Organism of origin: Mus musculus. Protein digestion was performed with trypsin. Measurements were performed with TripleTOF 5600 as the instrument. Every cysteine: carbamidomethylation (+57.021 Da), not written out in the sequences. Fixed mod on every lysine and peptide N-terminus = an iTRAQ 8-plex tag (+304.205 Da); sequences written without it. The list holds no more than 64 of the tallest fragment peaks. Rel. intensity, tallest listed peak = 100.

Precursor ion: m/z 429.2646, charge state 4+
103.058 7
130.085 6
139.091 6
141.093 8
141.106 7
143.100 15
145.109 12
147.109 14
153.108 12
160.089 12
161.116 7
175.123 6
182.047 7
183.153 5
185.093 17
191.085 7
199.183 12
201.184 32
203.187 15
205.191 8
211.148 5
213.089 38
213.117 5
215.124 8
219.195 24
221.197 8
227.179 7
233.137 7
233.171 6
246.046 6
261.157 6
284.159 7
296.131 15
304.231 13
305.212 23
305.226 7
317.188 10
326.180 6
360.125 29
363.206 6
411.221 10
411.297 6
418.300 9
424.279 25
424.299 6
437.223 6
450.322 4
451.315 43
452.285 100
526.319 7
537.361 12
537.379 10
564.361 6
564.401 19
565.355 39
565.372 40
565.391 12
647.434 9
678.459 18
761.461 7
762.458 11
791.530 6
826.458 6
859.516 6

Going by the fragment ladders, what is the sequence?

Precursor m/z = 429.2646, charge = 4+, neutral mass = 1713.029 Da.

Series: y; read from: C-terminus; start: water plus a proton (19.018):
y1 451.315: +432.297 = K(+304.21)
y2 564.401: +113.086 = L/I
y4 826.458: +262.057 = a gap consistent with D + M(+15.99)
MH+ exceeds the last y ion by 887.58, corresponding to a stretch of undetermined residues

b ladder as read from the N-terminus, with a proton (1.007) as the base:
b1 452.285: +451.278 = F with the terminal +304.21
b2 565.372: +113.087 = L/I
b3 678.459: +113.087 = L/I
b4 791.530: +113.071 = L/I

The complement of y 826.458 lies 97.06 from b 791.530: P

These steps get as far as FLLLP[262.057 Da]LK, leaving the gaps open. Read L as L or I.

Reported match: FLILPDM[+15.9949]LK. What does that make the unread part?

DM[+15.9949] accounts for the 262.057 gap (calc. 262.062).
The peptide's calculated mass is 1713.036 Da.

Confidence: near certain
Fragment ions:
b1 452.285
y1 451.315
b2 565.372
a1 424.279
intact tag 305.212
y2 564.401
b3 678.459
a2 537.379
y3-CH4SO 647.434
y5-CH4SO 859.516
b4 791.530
y4 826.458